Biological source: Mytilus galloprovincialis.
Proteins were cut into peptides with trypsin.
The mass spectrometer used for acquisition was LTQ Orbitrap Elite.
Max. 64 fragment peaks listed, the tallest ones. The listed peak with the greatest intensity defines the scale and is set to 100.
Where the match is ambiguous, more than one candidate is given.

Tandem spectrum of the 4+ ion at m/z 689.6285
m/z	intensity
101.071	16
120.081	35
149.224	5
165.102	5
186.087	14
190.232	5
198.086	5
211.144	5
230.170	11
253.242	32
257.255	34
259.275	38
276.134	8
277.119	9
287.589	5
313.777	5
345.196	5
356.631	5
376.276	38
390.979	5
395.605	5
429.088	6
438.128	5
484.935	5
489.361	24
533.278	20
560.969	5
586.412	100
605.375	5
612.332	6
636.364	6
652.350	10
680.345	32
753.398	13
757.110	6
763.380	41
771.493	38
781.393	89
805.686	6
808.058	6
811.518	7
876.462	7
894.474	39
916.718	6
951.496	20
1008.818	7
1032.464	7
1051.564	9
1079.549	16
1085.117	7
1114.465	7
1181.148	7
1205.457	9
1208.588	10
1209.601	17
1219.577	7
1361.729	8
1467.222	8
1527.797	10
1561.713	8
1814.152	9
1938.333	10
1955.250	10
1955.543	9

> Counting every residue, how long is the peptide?
It contains 21 residues.

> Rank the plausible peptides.
[+229.1629]-DSTFTIGQEFQSTSLIGQPLK[+229.1629]
Reliability: confident

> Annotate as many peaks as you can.
101.071 (imm. Q) | 120.081 (imm. F) | 186.087 (int. GQ) | 211.144 (int. PL) | 230.170 (intact tag) | 276.134 (int. FQ) | 277.119 (int. EF) | 345.196 (b1) | 376.276 (y1) | 489.361 (y2) | 533.278 (b3) | 586.412 (y3) | 652.350 (a4) | 680.345 (b4) | 753.398 (a5) | 763.380 (b5-H2O) | 771.493 (y5) | 781.393 (b5) | 876.462 (b6-H2O) | 894.474 (b6) | 951.496 (b7) | 1051.564 (a8) | 1079.549 (b8) | 1208.588 (b9)